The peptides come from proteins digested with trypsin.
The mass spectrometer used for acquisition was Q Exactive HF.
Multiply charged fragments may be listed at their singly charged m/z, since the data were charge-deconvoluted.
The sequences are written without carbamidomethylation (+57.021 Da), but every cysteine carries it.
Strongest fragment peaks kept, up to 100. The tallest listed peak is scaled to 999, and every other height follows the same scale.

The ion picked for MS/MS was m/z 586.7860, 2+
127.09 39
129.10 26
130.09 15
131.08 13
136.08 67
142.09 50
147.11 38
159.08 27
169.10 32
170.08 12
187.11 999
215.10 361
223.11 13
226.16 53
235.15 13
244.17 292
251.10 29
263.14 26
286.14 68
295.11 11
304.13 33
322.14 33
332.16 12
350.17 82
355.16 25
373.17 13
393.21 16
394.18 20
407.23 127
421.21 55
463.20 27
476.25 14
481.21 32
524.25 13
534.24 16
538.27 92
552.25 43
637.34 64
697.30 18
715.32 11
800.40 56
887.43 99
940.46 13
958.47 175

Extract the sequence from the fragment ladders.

At charge 2+, a precursor m/z of 586.7860 gives a neutral mass of 1171.557 Da.

y ions read from the C-terminal end; the starting point is water plus a proton (19.018):
y1 147.11: +128.09 = K
y2 244.17: +97.06 = P
y3 407.23: +163.06 = Y
y4 538.27: +131.04 = M
y5 637.34: +99.07 = V
y6 800.40: +163.06 = Y
y7 887.43: +87.03 = S
y8 958.47: +71.04 = A
Intact peptide (MH+) less the final y ion: 214.09 = a gap (could be D + V, in either order)

b series, N-terminal residue first, counted from a proton (1.007):
b2 215.10: +214.09 = a gap (could be D + V, in either order)
b3 286.14: +71.04 = A
b4 373.17: +87.03 = S

The steps fix [gap 214.09]ASYVMYPK, where a mass stands for residues that they leave open.

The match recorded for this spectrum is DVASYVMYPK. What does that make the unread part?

214.09 Da is DV, whose residues add up to 214.095.
Whole peptide: calculated 1171.558 Da, measured 1171.557.

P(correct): 0.99
Explained peaks:
a2	187.11
b2	215.10
y2	244.17
y8	958.47
y3	407.23
y7	887.43
y4	538.27
internal-SYV	350.17
b3	286.14
immonium Y	136.08
y5	637.34
y6	800.40
internal-VASY	421.21
y2-18	226.16
y1	147.11
internal-ASY	322.14
internal-ASY-18	304.13
internal-SYVM	481.21
internal-SY	251.10
internal-AS	159.08
internal-YV	263.14
y1-18	129.10
b4-18	355.16
internal-YVM	394.18
y1-17	130.09
internal-YV-28	235.15
b4	373.17
internal-AS-28	131.08
y8-18	940.46
internal-SYV-18	332.16
internal-MY	295.11